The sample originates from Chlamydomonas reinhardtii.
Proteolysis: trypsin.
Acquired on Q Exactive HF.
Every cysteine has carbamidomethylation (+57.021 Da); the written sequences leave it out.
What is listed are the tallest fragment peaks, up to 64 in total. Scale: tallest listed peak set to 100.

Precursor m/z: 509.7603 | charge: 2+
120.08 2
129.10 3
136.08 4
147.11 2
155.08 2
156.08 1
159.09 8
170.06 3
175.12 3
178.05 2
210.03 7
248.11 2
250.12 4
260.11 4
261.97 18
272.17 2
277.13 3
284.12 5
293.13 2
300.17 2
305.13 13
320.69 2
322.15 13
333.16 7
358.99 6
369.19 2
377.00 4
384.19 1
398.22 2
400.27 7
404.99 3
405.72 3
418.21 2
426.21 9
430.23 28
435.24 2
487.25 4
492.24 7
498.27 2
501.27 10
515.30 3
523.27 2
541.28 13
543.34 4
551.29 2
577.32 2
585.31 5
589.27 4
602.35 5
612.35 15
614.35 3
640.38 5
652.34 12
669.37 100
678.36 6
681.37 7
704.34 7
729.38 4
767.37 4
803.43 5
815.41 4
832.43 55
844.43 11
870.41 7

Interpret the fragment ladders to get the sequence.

Taking the precursor at m/z 509.7603 with its charge of 2+, we get a neutral mass of 1017.506 Da.

y ions in order from the C-terminus, measured from water plus a proton (19.018):
y1 175.12: +156.10 = R
y ion 515.30: +340.18 = a gap of unknown composition
y ion 612.35: +97.05 = P
y ion 669.37: +57.02 = G
y ion 832.43: +163.06 = Y
From the last y ion to the intact peptide (MH+): 186.08 = W

Sequence with mass gaps: WYGP<gap 340.18>R.

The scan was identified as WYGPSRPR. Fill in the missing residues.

SRP weighs 340.186, for the gap of 340.18.
The peptide's calculated mass is 1017.514 Da.

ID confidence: probable
Identified fragments:
| m/z | ion |
|---|---|
| 136.08 | Imm-Y |
| 159.09 | Imm-W |
| 175.12 | y_1 |
| 322.15 | a_2 |
| 498.27 | y_4-NH3 |
| 515.30 | y_4 |
| 612.35 | y_5 |
| 652.34 | y_6-NH3 |
| 669.37 | y_6 |
| 815.41 | y_7-NH3 |
| 832.43 | y_7 |